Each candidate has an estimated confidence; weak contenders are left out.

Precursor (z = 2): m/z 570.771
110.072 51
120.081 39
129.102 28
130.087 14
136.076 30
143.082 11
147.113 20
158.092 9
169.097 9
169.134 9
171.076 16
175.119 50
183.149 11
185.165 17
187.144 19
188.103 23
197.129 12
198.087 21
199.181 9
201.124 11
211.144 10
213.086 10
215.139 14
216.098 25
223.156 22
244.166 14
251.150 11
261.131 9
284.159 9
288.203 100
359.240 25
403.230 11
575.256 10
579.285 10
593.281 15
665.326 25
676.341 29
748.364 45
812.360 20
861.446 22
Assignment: NTIM(ox)FDDIR 99%
Modifications: oxidation on M4 | Molecular formula: C48H77N13O17S | Bonds covered: 6 of 8 | Precursor neutral mass: 1139.527 Da | Residues the ladder does not order: N1-T2, F5-D6
Ion assignments:
120.08	immonium F
158.09	y1-NH3
175.12	y1
188.10	a2
198.09	b2-H2O
216.10	b2
288.20	y2
403.23	y3
665.33	y5
748.36	y6-CH4SO
812.36	y6
861.45	y7-CH4SO

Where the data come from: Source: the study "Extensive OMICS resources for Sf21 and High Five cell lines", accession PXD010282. The study covers Spodoptera frugiperda and Trichoplusia ni. Sample details: strain: Sf21; material: cells; extract: tryptic peptides, high pH reversed-phase prefractionated; method: MaxQuant Andromeda peak list, HCD FTMS. Digested with trypsin. Processing: isotope clusters collapsed and converted to charge 1; other peaks left as measured.